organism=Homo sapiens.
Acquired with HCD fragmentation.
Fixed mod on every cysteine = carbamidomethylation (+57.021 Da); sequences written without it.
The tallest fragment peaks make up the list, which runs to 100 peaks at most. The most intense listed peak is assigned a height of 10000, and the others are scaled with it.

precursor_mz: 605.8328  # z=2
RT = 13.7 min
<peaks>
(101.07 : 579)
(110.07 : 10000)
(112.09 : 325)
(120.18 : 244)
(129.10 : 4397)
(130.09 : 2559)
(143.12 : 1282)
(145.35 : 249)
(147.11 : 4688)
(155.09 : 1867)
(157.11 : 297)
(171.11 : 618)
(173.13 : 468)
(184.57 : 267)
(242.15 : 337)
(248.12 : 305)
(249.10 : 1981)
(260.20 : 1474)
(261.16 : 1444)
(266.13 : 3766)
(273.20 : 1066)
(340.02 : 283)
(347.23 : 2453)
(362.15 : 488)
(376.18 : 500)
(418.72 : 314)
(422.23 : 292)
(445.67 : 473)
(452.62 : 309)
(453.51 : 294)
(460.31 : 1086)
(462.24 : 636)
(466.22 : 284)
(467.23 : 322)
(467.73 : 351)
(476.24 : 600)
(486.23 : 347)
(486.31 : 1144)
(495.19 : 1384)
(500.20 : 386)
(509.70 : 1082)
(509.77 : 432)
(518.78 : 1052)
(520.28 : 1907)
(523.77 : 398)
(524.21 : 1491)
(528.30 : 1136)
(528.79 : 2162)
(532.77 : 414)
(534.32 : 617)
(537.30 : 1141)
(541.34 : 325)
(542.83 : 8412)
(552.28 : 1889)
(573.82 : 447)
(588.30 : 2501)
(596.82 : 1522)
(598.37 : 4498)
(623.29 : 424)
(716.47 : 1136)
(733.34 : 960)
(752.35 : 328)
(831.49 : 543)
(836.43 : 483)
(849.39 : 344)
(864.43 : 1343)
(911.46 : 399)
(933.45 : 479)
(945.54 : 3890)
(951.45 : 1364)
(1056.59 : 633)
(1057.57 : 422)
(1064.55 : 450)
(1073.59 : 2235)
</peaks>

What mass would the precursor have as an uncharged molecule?
1209.651 Da. Working: subtract the proton mass 1.00728 from the m/z, then multiply by 2.

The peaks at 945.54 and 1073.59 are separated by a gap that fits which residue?
Gap of 128.05 observed, consistent with residue mass 128.06 for glutamine (Q).

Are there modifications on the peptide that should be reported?
None to report.

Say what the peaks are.
147.11: y_1 +K; 260.20: y_2 +I; 347.23: y_3 +S; 460.31: y_4 +I; 716.47: y_6 +KQ; 831.49: y_7 +D; 945.54: y_8 +N; 1073.59: y_9 +Q; 537.30: y_9++; 266.13: b_2 +HQ; 495.19: b_4 +ND; 623.29: b_5 +K; 376.18: b_6++ +Q; 864.43: b_7 +I; 951.45: b_8 +S; 476.24: b_8++; 1064.55: b_9 +I; 532.77: b_9++; 129.10: y_1-H2O; 130.09: y_1-NH3; 528.30: y_9-H2O++; 528.79: y_9-NH3++; 248.12: b_2-H2O; 249.10: b_2-NH3; 362.15: b_3-H2O; 733.34: b_6-H2O; 933.45: b_8-H2O; 467.23: b_8-H2O++; 467.73: b_8-NH3++; 523.77: b_9-H2O++; 836.43: a_7; 596.82: prec-H2O++; 242.15: internal-QI; 101.07: imm(Q); 110.07: imm(H)

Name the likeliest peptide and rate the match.
1. HQNDKQISIK	confident

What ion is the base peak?
That peak, m/z 110.07, is imm(H): the immonium ion of histidine.

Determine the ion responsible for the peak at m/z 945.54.
The ion y_8 gives the peak at m/z 945.54; it corresponds to the last 8 residues (NDKQISIK), charge 1+.